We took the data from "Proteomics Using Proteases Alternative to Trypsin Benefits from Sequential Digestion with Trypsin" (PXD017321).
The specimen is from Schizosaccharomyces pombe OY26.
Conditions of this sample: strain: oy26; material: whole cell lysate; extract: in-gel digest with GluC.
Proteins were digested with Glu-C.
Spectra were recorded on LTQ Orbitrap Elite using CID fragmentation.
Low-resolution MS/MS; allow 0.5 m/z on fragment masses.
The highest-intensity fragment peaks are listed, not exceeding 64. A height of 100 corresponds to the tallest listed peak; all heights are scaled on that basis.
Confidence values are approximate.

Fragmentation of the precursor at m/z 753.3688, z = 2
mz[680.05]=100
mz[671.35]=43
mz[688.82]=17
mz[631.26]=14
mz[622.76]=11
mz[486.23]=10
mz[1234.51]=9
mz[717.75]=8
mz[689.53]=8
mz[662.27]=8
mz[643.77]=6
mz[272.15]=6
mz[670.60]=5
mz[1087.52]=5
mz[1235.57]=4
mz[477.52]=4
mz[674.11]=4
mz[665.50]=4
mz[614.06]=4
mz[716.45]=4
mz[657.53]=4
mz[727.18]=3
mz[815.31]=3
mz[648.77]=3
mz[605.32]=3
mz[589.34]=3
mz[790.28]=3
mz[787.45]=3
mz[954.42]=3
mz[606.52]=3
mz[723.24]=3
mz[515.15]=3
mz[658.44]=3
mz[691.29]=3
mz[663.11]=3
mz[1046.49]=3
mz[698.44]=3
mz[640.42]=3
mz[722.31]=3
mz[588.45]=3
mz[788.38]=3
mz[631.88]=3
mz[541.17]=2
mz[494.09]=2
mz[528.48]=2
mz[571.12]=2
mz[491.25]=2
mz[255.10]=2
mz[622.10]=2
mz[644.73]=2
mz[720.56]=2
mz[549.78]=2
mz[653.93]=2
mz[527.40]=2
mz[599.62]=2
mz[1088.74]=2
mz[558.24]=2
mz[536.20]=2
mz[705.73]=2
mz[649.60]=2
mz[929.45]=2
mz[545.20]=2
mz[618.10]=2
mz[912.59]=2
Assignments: 691.29 is y6 | 790.28 is y7 | 1046.49 is y9 | 1234.51 is y11 | 272.15 is b2 | 588.45 is b5 | 716.45 is b6 | 815.31 is b7 | 486.23 is b8++ | 622.76 is b11++ | 680.05 is b12++ | 255.10 is b2-NH3 | 571.12 is b5-NH3 | 698.44 is b6-H2O | 954.42 is b8-NH3 | 787.45 is a7 | 1235.57 is y11 isotope
Best candidate: RDSTKQVRGSQDE
Conf.: almost certain
Precursor mass error: +0.0 ppm
Intensity explained: 45%
Measured neutral mass: 1504.723 Da
Residues whose order the peaks leave open: R1-D2, S3-T4, G9-Q11